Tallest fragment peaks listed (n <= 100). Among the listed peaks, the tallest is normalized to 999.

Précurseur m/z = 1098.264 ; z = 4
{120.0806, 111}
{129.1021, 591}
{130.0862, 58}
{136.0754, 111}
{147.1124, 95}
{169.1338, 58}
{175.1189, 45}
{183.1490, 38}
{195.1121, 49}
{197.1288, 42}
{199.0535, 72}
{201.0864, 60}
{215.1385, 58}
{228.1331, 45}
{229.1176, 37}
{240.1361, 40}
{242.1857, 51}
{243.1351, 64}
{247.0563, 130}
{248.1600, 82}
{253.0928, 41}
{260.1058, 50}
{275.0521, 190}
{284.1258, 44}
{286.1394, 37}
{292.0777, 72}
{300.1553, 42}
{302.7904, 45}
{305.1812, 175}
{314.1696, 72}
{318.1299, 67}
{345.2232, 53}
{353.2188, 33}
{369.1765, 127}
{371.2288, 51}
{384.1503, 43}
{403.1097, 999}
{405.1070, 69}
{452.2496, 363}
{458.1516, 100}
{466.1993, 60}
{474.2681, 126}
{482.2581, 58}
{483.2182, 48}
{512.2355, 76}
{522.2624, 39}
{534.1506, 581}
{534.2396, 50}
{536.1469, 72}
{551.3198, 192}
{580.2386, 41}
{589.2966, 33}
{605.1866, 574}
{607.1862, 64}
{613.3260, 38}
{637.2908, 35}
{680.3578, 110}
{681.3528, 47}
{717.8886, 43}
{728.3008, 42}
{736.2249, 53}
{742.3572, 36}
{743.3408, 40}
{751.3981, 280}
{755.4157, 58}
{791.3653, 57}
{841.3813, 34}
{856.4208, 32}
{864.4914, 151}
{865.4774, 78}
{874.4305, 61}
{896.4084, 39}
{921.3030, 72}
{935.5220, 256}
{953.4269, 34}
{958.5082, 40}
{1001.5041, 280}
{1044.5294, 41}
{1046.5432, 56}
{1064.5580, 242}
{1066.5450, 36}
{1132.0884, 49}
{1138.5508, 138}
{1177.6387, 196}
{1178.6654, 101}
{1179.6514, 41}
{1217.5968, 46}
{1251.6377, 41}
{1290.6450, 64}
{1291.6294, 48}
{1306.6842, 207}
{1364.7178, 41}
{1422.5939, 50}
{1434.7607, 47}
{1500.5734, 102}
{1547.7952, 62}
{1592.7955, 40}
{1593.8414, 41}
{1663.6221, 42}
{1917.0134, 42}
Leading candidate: C(+39.99)MQMAMQGIDHVDYINTHGTSTPVGDLKELEAIAEVFGTK, 0.75
Measured neutral mass: 4389.027 Da
Peaks accounted for: 147.1124 y1 +K, 248.1600 y2 +T, 305.1812 y3 +G, 452.2496 y4 +F, 551.3198 y5 +V, 680.3578 y6 +E, 751.3981 y7 +A, 864.4914 y8 +I, 935.5220 y9 +A, 1064.5580 y10 +E, 1177.6387 y11 +L, 1306.6842 y12 +E, 1434.7607 y13 +K, 717.8886 y13(2+), 958.5082 y18(2+), 275.0521 b2 +C(+39.99)M, 403.1097 b3 +Q, 534.1506 b4 +M, 605.1866 b5 +A, 736.2249 b6 +M, 921.3030 b8 +QG, 1500.5734 b13, 1663.6221 b14 +Y, 129.1021 y1-H2O, 130.0862 y1-NH3, 1046.5432 y10-H2O, 247.0563 a2, 169.1338 internal PV-CO, 197.1288 internal PV, 201.0864 internal EA, 215.1385 internal EL-CO, 228.1331 internal IN, 229.1176 internal ID, 242.1857 internal LK, 243.1351 internal EL, 253.0928 internal DH, 260.1058 internal MQ, 286.1394 internal GID, 300.1553 internal AEV, 314.1696 internal LEA, 353.2188 internal LKE-H2O, 369.1765 internal PVGD, 371.2288 internal LKE, 482.2581 internal PVGDL, 120.0806 F immonium, 136.0754 Y immonium

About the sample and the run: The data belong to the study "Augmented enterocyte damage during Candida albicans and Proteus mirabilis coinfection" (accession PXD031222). Species in the dataset: Candida albicans and Proteus mirabilis HI4320. Experimental condition: strain: HI4320; medium: KBM cell culture medium; treatment: none (unconditioned medium); time: 5 h. Proteins were cut into peptides with trypsin. Acquisition was done on Q Exactive HF.